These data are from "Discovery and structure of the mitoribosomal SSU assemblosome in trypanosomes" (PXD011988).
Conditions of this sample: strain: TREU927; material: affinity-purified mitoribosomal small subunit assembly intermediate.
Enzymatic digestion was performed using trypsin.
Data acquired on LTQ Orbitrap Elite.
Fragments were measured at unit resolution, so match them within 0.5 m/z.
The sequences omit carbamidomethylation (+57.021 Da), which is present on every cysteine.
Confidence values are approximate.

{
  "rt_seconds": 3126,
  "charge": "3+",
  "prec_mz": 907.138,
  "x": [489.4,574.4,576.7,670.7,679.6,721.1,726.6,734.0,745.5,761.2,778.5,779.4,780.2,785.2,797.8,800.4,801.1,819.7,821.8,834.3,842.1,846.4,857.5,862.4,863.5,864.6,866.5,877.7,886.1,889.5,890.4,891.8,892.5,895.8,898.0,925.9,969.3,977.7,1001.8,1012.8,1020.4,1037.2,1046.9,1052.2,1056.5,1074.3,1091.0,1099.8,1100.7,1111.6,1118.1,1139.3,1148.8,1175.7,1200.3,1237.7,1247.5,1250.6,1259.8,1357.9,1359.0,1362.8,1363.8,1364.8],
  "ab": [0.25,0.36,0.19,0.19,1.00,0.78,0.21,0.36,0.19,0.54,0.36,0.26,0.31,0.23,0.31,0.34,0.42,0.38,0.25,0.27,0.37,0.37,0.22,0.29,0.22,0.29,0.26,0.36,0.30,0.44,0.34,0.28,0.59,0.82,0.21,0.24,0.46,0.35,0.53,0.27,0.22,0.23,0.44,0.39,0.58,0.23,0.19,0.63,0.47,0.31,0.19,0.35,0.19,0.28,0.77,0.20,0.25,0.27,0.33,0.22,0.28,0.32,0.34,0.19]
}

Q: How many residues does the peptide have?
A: Number of residues: 25.

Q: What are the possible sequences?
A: GYTSLSSSSHLLEPLGLSLNVCTKR
Match confidence: confident

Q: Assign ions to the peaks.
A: 489.4: y8^2+ | 574.4: y10^2+ | 679.6: y12^2+ | 800.4: y14^2+ or y22^3+ | 925.9: y16^2+ | 969.3: y17^2+ | 977.7: y8 | 1012.8: y18^2+ | 1056.5: y19^2+ | 1099.8: y20^2+ | 1250.6: y23^2+ | 1357.9: y12 | 1362.8: b13 | 1363.8: b13 isotope

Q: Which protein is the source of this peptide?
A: TRUD domain-containing protein (TB927.1.1600, Q4GZ59), residues 270 to 294.